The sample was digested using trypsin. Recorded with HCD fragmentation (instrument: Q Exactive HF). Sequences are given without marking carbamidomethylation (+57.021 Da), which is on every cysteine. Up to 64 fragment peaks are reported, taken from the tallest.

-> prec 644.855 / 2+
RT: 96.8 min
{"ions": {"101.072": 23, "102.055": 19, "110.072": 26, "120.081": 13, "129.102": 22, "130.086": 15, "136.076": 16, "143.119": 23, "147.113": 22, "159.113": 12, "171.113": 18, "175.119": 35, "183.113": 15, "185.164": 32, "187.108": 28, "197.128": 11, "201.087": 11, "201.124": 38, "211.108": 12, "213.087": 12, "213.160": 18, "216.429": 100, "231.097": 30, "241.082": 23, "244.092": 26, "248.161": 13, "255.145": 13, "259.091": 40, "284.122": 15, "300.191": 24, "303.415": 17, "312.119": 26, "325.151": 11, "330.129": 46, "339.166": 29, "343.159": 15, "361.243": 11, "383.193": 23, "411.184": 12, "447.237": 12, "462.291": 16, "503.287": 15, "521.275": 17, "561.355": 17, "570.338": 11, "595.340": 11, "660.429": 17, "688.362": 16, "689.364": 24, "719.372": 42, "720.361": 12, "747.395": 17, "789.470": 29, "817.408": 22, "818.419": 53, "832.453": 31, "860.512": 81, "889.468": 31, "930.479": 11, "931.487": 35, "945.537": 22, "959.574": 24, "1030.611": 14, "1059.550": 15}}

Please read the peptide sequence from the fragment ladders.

For precursor m/z 644.855 and charge 2+: neutral mass 1287.695 Da.

Beginning at water plus a proton (19.018), read the y ions from the C-terminus:
y1 147.113: +128.095 = K
y2 248.161: +101.048 = T
y3 361.243: +113.082 = L/I
y4 462.291: +101.048 = T
y5 561.355: +99.064 = V
y6 660.429: +99.074 = V
y7 789.470: +129.041 = E
y8 860.512: +71.042 = A
y9 959.574: +99.062 = V
y10 1030.611: +71.037 = A
Step from the final y ion to the whole peptide (MH+): 258.09 = perhaps E + E

b series (read from the N-terminus; start 1.007, a proton):
b2 259.091: +258.084 = perhaps E + E
b3 330.129: +71.038 = A

So far the sequence reads [258.084 Da]AVAEVVTLTK, with masses in place of the unread parts. Any L could be I.

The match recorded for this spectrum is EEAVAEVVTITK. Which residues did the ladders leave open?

258.084: EE, 258.085 by calculation
Peptide mass: 1287.692 Da (calculated).

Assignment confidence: near certain
Interpreted peaks: {"y1": 147.11, "y2": 248.16, "y3": 361.24, "y4": 462.29, "y5": 561.36, "y6": 660.43, "y7": 789.47, "y8": 860.51, "y9": 959.57, "y10": 1030.61, "b2": 259.09, "b3": 330.13, "y1-H2O": 129.10, "y1-NH3": 130.09, "b2-H2O": 241.08, "b3-H2O": 312.12, "b4-H2O": 411.18, "a1": 102.06, "a2": 231.10, "int. VVT": 300.19}